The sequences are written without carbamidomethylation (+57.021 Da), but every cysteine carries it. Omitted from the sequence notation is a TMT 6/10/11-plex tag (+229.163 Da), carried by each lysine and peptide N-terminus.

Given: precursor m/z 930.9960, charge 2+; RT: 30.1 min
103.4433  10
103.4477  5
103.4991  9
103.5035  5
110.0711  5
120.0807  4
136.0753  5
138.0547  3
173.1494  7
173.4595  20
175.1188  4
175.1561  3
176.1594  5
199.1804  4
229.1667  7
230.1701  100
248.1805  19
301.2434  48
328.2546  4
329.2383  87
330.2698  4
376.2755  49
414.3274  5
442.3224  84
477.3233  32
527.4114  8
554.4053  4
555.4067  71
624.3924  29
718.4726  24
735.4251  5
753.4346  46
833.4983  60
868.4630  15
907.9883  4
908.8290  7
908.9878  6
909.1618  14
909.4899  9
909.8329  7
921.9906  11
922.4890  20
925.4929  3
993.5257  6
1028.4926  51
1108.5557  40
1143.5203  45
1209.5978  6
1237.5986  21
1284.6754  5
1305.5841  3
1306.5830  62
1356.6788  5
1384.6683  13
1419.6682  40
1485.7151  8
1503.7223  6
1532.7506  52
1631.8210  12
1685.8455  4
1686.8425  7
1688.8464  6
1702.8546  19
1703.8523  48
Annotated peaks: {"y1": 376.28, "y2": 477.32, "y3": 624.39, "y4": 753.43, "y5": 868.46, "y6": 1028.49, "y7": 1143.52, "y8": 1306.58, "y9": 1419.67, "y10": 1532.75, "b1": 329.24, "b2": 442.32, "b3": 555.41, "b4": 718.47, "b5": 833.50, "b6": 993.53, "b7": 1108.56, "b8": 1237.60, "b9": 1384.67, "b10": 1485.72, "y4-18": 735.43, "a1": 301.24, "a2": 414.33, "a3": 527.41, "a8": 1209.60, "a9": 1356.68, "p-18(2+)": 921.99, "p-17(2+)": 922.49, "imm F": 120.08, "imm Y": 136.08, "intact tag": 230.17}
Leading candidate: VLLYDCDEFTK (very high)
Modifications: only the fixed ones; Elemental formula: C79[13C]8H135N15[15N]2O25S; Mass error: +1.6 ppm; Matched intensity: 79%; Backbone bonds with an ion: 10 of 10; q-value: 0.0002; From protein: EF-hand domain-containing family member C2 (EFHC2, Q5JST6); Organism: Homo sapiens; Measured neutral mass: 1859.977 Da; Order not fixed by the main ion series: none

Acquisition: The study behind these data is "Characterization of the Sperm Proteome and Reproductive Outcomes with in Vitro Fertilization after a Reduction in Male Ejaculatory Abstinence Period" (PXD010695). Sample organism: Homo sapiens. The sample: material: sperm from semen; clinical group: normal. The proteins had been digested by trypsin. Recorded with HCD fragmentation (instrument: Orbitrap Fusion).